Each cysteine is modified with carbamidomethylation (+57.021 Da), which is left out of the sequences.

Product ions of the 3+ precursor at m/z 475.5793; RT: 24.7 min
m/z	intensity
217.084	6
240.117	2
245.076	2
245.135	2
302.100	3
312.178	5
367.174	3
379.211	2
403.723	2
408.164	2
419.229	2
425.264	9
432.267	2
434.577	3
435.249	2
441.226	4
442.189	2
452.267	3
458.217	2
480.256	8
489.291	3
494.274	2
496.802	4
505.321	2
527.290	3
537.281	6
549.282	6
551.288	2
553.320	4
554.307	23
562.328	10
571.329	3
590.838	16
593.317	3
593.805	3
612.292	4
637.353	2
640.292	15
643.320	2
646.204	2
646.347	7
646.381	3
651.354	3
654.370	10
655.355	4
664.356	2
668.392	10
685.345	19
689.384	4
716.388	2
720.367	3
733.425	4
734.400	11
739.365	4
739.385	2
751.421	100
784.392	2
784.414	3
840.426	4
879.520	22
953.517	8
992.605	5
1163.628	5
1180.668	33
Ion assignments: 312.178 y2 +HR; 425.264 y3 +L; 553.320 y4 +Q; 654.370 y5 +T; 751.421 y6 +P; 879.520 y7 +K; 992.605 y8 +L; 496.802 y8(2+); 562.328 y9(2+) +M; 1180.668 y10 +G; 590.838 y10(2+); 655.355 y11(2+) +E; 245.076 b2 +DE; 302.100 b3 +G; 637.353 y5-NH3; 734.400 y6-NH3; 1163.628 y10-NH3; 646.347 y11-H2O(2+); 217.084 a2; 379.211 internal QLH
Top candidate: DEGMLKPTQLHR
Reliability: 90%
Modified residues: none
Elemental formula: C60H101N19O19S
Backbone bonds with an ion: 10 of 11
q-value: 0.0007
Observed mass: 1423.716 Da
Residues whose order the peaks leave open: H11-R12
Probable second peptide in the scan: THGAICVMLEHR [z=3] - 367.174 b4; 480.256 b5; 554.307 y4; 640.292 b6; 685.345 y5; 784.414 y6

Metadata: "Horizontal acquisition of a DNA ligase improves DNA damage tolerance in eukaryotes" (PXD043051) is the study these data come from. Sample species: Adineta vaga. Sample conditions: material: whole animal soluble protein extract. Proteins were digested with trypsin. MS instrument: timsTOF Pro.